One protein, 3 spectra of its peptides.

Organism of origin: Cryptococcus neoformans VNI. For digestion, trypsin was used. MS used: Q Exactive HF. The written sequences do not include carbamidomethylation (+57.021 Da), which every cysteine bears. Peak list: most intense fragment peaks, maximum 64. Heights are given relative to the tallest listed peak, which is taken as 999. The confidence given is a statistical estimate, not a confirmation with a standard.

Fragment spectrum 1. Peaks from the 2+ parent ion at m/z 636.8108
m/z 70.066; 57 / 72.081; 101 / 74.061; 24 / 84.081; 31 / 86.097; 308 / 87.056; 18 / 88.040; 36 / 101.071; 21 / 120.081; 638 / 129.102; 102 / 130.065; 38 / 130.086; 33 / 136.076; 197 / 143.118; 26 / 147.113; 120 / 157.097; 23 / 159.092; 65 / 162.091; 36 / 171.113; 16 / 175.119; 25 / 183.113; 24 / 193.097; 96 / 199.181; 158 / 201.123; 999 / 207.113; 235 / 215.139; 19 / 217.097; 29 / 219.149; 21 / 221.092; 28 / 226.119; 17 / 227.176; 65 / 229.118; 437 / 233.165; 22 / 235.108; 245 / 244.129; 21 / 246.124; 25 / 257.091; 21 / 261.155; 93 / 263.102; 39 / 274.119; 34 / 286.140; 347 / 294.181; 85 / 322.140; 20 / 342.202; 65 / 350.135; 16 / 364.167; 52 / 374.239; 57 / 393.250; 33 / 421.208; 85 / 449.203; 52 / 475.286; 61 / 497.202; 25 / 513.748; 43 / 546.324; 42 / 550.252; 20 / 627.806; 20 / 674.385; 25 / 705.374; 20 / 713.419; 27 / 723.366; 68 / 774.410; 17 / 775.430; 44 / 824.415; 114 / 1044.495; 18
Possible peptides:
1. DLGYTSNEVFK, probability 0.99
Fragment matches:
  201.123 a(2)
  120.081 Imm-F
  229.118 b(2)
  286.140 b(3)
  86.097 Imm-L/I
  136.076 Imm-Y
  147.113 y(1)
  824.415 y(7)
  129.102 y(1)-H2O
  72.081 Imm-V
  193.097 internal GY-CO
  294.181 y(2)
  421.208 a(4)
  723.366 y(6)
  449.203 b(4)
  513.748 y(9)-H2O²⁺
  88.040 a(1)
  393.250 y(3)
  130.086 y(1)-NH3
  84.081 Imm-K-NH3
  221.092 internal GY
  143.118 internal LG-CO
  74.061 Imm-T
  550.252 b(5)
  627.806 p-H2O²⁺
  322.140 internal GYT
  1044.495 y(9)
  87.056 Imm-N
  171.113 internal LG
Likely co-fragmented peptide: FSFDTQATINK (2+, m/z 636.32): b(2) 235.108, y(2) 261.155, y(3) 374.239, y(4) 475.286, b(4) 497.202, y(5) 546.324, y(6) 674.385, y(7) 775.430

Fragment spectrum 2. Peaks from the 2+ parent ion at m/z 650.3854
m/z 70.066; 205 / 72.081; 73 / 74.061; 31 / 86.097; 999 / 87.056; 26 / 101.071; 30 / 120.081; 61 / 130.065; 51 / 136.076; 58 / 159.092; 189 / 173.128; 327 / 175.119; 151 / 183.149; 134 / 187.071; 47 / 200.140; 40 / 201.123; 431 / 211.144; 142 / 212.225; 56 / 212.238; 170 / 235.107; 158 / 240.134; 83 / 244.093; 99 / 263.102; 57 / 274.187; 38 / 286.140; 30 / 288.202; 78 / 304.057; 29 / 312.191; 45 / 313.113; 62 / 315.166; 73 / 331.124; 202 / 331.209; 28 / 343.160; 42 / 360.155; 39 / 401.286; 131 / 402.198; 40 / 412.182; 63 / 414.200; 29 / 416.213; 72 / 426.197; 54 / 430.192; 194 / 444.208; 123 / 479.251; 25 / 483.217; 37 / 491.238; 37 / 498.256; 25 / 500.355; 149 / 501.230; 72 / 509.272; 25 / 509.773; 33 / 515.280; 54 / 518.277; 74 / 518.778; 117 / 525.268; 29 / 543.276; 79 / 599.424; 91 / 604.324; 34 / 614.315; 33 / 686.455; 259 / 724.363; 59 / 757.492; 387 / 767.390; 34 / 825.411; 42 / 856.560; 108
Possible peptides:
1. ISGGEVASVVLLR, probability 0.99
Fragment matches:
  86.097 Imm-L/I
  201.123 b(2)
  757.492 y(7)
  173.128 a(2)
  686.455 y(6)
  331.124 internal SGGE
  175.119 y(1)
  500.355 y(4)
  401.286 y(3)
  444.208 b(5)
  856.560 y(8)
  244.093 internal GGE
  599.424 y(5)
  240.134 b(3)-H2O
  543.276 b(6)
  288.202 y(2)
  315.166 b(4)
  72.081 Imm-V
  416.213 a(5)
  426.197 b(5)-H2O
  515.280 a(6)
  187.071 internal GE
  343.160 internal GGEV
  614.315 b(7)
  286.140 internal GEV
  525.268 b(6)-H2O

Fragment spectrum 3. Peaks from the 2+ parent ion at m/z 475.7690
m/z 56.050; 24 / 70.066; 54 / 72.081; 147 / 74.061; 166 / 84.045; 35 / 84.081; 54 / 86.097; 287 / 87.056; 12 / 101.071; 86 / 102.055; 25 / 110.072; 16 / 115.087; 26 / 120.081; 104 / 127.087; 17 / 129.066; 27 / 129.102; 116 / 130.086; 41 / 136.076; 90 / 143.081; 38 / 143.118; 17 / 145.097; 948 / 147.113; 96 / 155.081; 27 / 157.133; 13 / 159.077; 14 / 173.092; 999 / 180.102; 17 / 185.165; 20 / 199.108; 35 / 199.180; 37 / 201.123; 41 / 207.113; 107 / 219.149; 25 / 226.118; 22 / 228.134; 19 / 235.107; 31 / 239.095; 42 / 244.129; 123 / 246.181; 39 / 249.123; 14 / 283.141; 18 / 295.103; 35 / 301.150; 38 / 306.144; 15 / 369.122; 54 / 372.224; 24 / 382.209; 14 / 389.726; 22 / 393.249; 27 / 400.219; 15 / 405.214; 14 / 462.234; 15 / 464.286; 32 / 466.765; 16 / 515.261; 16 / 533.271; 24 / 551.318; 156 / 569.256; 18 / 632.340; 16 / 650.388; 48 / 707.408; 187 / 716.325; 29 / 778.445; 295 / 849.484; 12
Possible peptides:
1. TAAGVSAFVK, probability 0.99
Fragment matches:
  173.092 b(2)
  145.097 a(2)
  778.445 y(8)
  707.408 y(7)
  74.061 a(1)
  551.318 y(5)
  72.081 Imm-V
  244.129 b(3)
  129.102 y(1)-H2O
  120.081 Imm-F
  147.113 y(1)
  101.071 internal AG-CO
  84.081 Imm-K-NH3
  650.388 y(6)
  130.086 y(1)-NH3
  246.181 y(2)
  143.081 internal AA
  301.150 b(4)
  464.286 y(4)
  393.249 y(3)
  155.081 b(2)-H2O
  129.066 internal AG
  115.087 internal AA-CO
  372.224 a(5)
  226.118 b(3)-H2O
  389.726 y(8)²⁺
  228.134 internal AGV
  283.141 b(4)-H2O
  466.765 p-H2O²⁺
  400.219 b(5)
  306.144 internal SAF
  159.077 internal SA
  405.214 internal VSAF
  382.209 b(5)-H2O
  849.484 y(9)

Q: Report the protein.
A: cytochrome-b5 reductase (CNAG_05462, J9VWT4).

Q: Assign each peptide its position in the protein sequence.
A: TAAGVSAFVK (84-93), ISGGEVASVVLLR (126-138), DLGYTSNEVFK (341-351).

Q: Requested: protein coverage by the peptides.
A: 34 of its 352 residues (10%).